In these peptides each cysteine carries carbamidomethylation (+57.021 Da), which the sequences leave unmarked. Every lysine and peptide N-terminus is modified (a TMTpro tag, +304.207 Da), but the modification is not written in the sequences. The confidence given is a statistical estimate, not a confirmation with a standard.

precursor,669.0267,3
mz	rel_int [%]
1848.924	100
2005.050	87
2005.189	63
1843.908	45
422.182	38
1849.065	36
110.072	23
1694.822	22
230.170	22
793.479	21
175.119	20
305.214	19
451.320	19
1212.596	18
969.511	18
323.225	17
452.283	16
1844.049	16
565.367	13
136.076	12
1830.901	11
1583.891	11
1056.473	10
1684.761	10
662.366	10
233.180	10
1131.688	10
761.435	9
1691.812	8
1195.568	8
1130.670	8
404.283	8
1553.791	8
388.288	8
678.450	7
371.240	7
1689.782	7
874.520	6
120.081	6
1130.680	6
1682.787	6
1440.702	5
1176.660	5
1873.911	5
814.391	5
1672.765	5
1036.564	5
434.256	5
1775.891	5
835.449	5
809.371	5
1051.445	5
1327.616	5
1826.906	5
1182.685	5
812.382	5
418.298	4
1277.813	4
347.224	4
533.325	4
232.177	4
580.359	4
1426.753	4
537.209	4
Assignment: FLLN[Deamidated]QDKDCSR
ID confidence: 0.99
Formula: C74[13C]14H143N19[15N]4O27S
Organism: Python bivittatus
Measured neutral mass: 2004.058 Da
Ions assigned: 120.08 immonium F; 175.12 y_1; 305.21 intact tag; 422.18 y_3; 452.28 b_1; 537.21 y_4; 565.37 b_2; 678.45 b_3; 793.48 b_4; 969.51 y_5; 1036.56 b_6; 1195.57 y_7-NH3; 1212.60 y_7; 1327.62 y_8; 1440.70 y_9; 1553.79 y_10; 1583.89 b_8

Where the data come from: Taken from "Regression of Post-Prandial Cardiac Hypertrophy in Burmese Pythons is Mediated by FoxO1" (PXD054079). The sample analysed here came from Python bivittatus. Sample conditions: material: heart ventricle tissue; mixed: pooled feeding timepoints (TMT multiplex). Digest: trypsin. Data acquired on Q Exactive HF-X. The software merged each recognised isotope cluster into one peak at charge 1.